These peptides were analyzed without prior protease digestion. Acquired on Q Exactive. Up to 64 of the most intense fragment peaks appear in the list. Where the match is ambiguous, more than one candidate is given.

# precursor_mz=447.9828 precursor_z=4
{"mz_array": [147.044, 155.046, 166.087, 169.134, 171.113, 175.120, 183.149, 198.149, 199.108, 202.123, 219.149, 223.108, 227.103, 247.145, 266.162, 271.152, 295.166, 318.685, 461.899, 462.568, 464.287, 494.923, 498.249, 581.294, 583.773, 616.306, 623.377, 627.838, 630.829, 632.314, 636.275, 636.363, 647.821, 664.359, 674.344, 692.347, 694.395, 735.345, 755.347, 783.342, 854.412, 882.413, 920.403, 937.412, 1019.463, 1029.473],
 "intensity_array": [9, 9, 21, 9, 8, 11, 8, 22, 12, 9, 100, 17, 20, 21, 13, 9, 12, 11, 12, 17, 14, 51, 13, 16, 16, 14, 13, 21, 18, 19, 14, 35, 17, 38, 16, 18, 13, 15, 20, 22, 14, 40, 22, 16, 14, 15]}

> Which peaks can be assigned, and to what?
219.149 → a2
882.413 → b7
247.145 → b2
632.314 → b5
647.821 → b10(2+)
583.773 → b9(2+)
1029.473 → b8
854.412 → a7
623.377 → y5
295.166 → y2

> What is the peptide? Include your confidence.
FVNRDYSFHKLSYL
Match confidence: 0.99

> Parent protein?
H-2 class II histocompatibility antigen, A-B alpha chain (H2-Aa, P14434, Mus musculus), residues 165 to 178.

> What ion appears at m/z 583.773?
The ion observed at m/z 583.773 is b9(2+). It represents the first 9 residues (FVNRDYSFH), charge 2+.

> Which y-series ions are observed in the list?
y2 and y5.

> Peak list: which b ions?
b2, b5, b7, b8, b9 and b10.